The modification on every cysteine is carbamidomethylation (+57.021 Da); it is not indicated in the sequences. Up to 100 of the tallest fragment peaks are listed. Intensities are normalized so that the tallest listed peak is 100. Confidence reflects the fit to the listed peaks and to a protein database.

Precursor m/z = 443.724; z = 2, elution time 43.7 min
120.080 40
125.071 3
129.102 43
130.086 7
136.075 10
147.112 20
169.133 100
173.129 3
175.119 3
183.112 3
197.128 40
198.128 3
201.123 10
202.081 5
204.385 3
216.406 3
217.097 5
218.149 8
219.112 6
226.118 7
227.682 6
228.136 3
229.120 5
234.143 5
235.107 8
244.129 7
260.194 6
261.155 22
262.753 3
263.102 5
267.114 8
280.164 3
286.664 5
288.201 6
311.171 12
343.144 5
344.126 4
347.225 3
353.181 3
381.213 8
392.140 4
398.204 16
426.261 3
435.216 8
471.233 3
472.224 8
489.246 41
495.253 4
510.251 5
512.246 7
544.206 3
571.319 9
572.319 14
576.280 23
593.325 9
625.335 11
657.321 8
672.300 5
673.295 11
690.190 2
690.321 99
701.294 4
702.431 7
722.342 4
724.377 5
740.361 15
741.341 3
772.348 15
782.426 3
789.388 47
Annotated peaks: 129.102 (y1-H2O) | 130.086 (y1-NH3) | 147.112 (y1) | 169.133 (a2) | 197.128 (b2) | 202.081 (internal-NS) | 244.129 (y2-NH3) | 261.155 (y2) | 311.171 (b3) | 343.144 (internal-PMN) | 398.204 (b4) | 435.216 (precursor-NH3++) | 472.224 (y4-NH3) | 489.246 (y4) | 495.253 (b5) | 576.280 (y5) | 673.295 (y6-NH3) | 690.321 (y6) | 789.388 (y7)
Interpretation: PVNSPMNK
Confidence in the match: 0.99
Other possibilities: none close
Chemical formula: C37H63N11O12S | Monoisotopic mass: 885.4378 Da | Explained intensity: 61% | Backbone bonds with an ion: 7 of 7 | Organism: Homo sapiens | Measured neutral mass: 885.433 Da

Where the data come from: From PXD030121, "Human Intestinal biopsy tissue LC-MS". The analysed material came from Homo sapiens. Biopsy ground in liquid nitrogen, TCA/acetone precipitation, urea solubilisation, reduction/alkylation, trypsin digestion; EASY-nLC 1200 nanoflow LC, Orbitrap Exploris 480, label-free. Conditions of this sample: material: colon biopsy tissue; clinical group: severe ulcerative colitis; treatment: none (no infliximab history). The proteins had been digested by trypsin. MS2 spectra: HCD, acquired on Orbitrap Exploris 480.